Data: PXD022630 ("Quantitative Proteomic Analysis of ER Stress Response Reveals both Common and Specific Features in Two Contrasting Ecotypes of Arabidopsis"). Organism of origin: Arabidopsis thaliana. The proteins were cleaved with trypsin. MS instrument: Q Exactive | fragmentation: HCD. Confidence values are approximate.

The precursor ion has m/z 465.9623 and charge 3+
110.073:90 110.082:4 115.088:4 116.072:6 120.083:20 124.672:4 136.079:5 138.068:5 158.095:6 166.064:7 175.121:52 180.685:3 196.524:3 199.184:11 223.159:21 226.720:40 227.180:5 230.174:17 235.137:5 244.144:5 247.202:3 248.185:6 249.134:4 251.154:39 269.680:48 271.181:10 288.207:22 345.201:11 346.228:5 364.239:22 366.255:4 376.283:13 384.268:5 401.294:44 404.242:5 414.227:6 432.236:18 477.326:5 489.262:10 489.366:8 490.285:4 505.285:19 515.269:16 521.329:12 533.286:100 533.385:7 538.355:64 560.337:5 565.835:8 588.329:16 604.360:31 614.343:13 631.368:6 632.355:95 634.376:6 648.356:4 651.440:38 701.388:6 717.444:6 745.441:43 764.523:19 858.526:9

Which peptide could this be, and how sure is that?
[+229.1629]-DSTVLLHLLR
Assignment confidence: 0.99

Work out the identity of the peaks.
ion	m/z
Imm-H	110.073
y1-NH3	158.095
y1	175.121
internal-LL-CO	199.184
internal-LH-CO	223.159
internal-LL	227.180
tag ion	230.174
internal-LH	251.154
y4^2	269.680
y2-NH3	271.181
y2	288.207
b1	345.201
internal-LLH	364.239
y3-NH3	384.268
y3	401.294
a2	404.242
b2-H2O	414.227
b2	432.236
internal-LLHL	477.326
a3	505.285
b3-H2O	515.269
y4-NH3	521.329
b3	533.286
y4	538.355
a4	604.360
b4-H2O	614.343
b4	632.355
y5	651.440
a5	717.444
b5	745.441
y6	764.523
b6	858.526

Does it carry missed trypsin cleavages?
No, none.

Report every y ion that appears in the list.
y1, y2, y3, y4, y5 and y6.